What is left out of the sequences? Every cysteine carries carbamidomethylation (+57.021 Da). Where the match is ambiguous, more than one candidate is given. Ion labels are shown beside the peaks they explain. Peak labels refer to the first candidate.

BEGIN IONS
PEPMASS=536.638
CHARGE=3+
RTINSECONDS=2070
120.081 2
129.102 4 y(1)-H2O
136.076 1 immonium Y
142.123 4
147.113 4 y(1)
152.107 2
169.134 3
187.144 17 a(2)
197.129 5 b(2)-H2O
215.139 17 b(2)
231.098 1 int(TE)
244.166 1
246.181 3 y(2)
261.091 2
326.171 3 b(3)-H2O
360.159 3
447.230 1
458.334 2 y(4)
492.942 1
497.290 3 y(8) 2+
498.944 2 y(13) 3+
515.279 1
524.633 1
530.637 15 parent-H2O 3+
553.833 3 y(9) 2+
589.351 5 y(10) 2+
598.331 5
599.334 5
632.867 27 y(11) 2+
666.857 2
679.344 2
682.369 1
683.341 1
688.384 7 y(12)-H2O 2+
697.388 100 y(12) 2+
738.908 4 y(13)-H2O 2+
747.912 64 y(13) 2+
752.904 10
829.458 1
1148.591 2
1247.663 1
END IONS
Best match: LTESAITYRDIVVK (confidence 0.99)
Formula: C72H122N18O23 | Explained intensity: 85% | Observed mass: 1606.892 Da | Order not fixed by the main ion series: T7-D10, I11-V12

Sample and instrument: Sample details: run type: standard. MS2 fragmentation method: HCD. The sample consists of synthetic peptides.